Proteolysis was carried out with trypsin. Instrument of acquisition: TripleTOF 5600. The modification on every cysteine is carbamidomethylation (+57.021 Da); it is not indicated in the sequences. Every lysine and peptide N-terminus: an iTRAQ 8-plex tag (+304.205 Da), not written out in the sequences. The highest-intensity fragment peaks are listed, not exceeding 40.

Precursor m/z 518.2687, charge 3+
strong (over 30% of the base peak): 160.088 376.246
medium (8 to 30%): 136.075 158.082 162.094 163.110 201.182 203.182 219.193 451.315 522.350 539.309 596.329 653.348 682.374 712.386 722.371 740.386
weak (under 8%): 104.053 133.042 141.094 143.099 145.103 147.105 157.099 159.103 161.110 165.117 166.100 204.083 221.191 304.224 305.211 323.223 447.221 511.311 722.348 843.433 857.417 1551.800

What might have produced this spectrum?
- AYGGSMCAK	99%

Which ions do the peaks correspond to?
451.32 -> y1, 522.35 -> y2, 682.37 -> y3, 376.25 -> b1, 539.31 -> b2, 596.33 -> b3, 653.35 -> b4, 740.39 -> b5, 722.37 -> b5-H2O, 511.31 -> a2, 712.39 -> a5, 104.05 -> M immonium, 133.04 -> C(cam) immonium, 136.08 -> Y immonium, 305.21 -> whole tag

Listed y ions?
y1, y2 and y3.